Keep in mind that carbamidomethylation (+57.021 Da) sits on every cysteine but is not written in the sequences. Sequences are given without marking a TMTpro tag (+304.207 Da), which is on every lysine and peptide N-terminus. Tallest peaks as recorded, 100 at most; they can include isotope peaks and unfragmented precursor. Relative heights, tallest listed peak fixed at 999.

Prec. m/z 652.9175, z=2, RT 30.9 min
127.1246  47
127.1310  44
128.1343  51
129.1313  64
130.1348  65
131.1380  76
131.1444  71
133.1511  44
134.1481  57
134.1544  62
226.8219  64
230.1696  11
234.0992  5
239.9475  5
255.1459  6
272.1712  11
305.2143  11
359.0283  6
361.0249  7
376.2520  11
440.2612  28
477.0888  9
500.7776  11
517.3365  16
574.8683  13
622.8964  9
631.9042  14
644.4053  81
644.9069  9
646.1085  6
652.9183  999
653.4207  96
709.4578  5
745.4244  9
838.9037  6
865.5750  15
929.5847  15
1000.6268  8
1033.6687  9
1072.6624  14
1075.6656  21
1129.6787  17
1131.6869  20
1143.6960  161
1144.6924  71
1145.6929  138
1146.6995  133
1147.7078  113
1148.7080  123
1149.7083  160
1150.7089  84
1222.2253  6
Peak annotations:
272.17: y2 +PR
440.26: y4 +PA
929.58: y6 +GK
376.25: b1 +A
865.58: b3 +GK
1033.67: b5 +PA
517.34: b5(2+)
255.15: y2-17
644.41: parent-17(2+)
652.92: parent(2+)
305.21: tag ion
127.12: reporter ion
127.13: reporter ion
128.13: reporter ion
129.13: reporter ion
130.13: reporter ion
131.14: reporter ion
131.14: reporter ion
133.15: reporter ion
134.15: reporter ion
134.15: reporter ion
644.91: parent-17(2+) 13C
653.42: parent(2+) 13C
Top hit: AGKPAPR
Match confidence: favoured, 80%
Precursor neutral mass: 1303.820 Da

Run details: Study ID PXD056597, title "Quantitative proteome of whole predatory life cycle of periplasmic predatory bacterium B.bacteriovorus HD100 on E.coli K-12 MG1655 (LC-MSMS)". The origin of the sample is Bdellovibrio bacteriovorus HD100. Conditions of this sample: strain: HD100 and K-12 MG1655; material: cell pellet; genotype: wild type; medium: Ca/HEPES buffer. The peptides result from digestion with trypsin. Which instrument? Orbitrap Fusion Lumos.